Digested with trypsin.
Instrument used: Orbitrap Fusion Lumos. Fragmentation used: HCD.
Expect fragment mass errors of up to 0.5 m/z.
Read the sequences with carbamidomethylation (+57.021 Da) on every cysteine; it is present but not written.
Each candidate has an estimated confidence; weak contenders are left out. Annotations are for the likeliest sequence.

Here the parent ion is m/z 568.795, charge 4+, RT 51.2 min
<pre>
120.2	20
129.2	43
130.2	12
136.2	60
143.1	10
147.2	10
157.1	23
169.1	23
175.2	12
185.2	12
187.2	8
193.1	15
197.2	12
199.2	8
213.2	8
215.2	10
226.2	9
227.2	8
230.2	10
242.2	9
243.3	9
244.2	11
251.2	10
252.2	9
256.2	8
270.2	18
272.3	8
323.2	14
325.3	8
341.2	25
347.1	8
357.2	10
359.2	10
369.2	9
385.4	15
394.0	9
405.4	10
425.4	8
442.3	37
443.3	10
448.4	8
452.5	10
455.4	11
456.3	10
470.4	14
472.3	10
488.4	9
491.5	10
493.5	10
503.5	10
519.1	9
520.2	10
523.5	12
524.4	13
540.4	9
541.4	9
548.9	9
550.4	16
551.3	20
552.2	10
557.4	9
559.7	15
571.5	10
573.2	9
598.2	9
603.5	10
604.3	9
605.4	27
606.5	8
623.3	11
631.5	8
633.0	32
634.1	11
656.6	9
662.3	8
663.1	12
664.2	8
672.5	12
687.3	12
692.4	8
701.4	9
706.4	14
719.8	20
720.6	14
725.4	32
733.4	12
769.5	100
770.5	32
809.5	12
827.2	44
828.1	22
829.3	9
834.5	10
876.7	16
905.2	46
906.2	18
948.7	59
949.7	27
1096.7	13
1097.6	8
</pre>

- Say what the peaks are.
  769.5  y13++
136.2  imm Y
948.7  y17++
905.2  y16++
827.2  y14++
129.2  a2
442.3  y4
633.0  y17+++
725.4  y20+++
605.4  y5
157.1  b2 or y1-H2O
719.8  b14++ or y12++
120.2  imm F
876.7  y15++
1096.7  y9
733.4  y6
175.2  y1
443.3  y4 M+1
1097.6  y9 M+1
606.5  y5 M+1

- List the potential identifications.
  VGGYSGVDVDKVDFTKYPGLR, probability 99%

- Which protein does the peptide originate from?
  JmjC domain-containing protein (A0A913Y2M2), residues 216 to 236.